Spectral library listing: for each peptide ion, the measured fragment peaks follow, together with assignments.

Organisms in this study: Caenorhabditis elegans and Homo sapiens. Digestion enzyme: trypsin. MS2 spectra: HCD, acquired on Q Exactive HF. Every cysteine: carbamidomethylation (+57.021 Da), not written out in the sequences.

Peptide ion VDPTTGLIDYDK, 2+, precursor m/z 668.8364
101.0715 20
102.0556 24
110.0718 35
120.0811 67
127.0868 20
129.1025 67 y1-H2O
130.0866 42 y1-NH3
136.0758 71 imm(Y)
143.1180 32
147.1128 86 y1
155.0815 35
159.0765 24
159.0921 20
169.0974 43
169.1335 46
171.1128 100
175.1196 58
181.0970 37
183.1488 19
185.0919 24
185.1650 88
187.0713 38
187.1079 68 a2
187.1441 31
197.1289 43
199.1079 87
199.1802 28
201.1232 29
213.1599 85
215.1020 43 b2
217.1369 34
227.1024 29
229.1185 20
232.1404 23
233.1656 20
244.1656 29
254.1495 34
258.1456 18
262.1395 30 y2
270.1087 27
270.1812 22
282.1452 30
288.1185 32
331.2089 20
408.2264 19
425.2020 48 y3
430.2777 23
442.2709 22
529.3472 19
540.2290 51 y4
543.7794 23
561.7889 62 y10++
653.3157 47 y5
692.4110 31
738.4547 40
821.4528 19
823.4209 61 y7
829.4357 24
924.4678 98 y8
935.4979 45
1025.5151 62 y9
1035.5079 20
1122.5721 32 y10
1139.5980 20
Match confidence: 99%

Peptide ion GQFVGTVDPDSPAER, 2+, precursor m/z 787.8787
110.0716 35
112.0507 10
120.0812 18 imm(F)
129.0657 10
129.1027 20
130.0868 11
136.0617 13
136.0755 11
147.1129 23
152.0565 11
158.0921 8 a2
169.0609 15 b2-NH3
169.0970 8 int. PA
175.1191 34 y1
183.1128 8 int. TV-H2O
186.0876 97 b2
200.1394 26
201.1232 16 int. TV
212.1030 9
215.1390 6
219.1496 17
228.1343 12
230.1360 15
239.1136 9
240.0969 6
240.1343 10
257.1250 9
262.1506 15
275.1710 7
287.1592 9
288.1338 6
333.1548 60 b3
341.1451 7
387.2025 8
410.2047 10
435.2004 17
455.1732 7
472.2565 11 y4
559.2838 48 y5
572.2669 11 y11++
573.2629 9 b6-NH3
619.7969 10
633.2823 8
748.3084 8
771.3630 100 y7
778.3812 15
778.8522 7
876.3826 7
886.3879 22 y8
976.4680 6
977.4664 6
985.4627 11 y9
1018.4954 8
1047.5074 7
1048.5138 15
1086.4993 10 y10
1119.5259 9
1120.5364 10
1143.5286 53 y11
1204.6007 8
1218.5076 6
1242.6189 12
1317.6871 6
1347.5535 10
Match confidence: 99%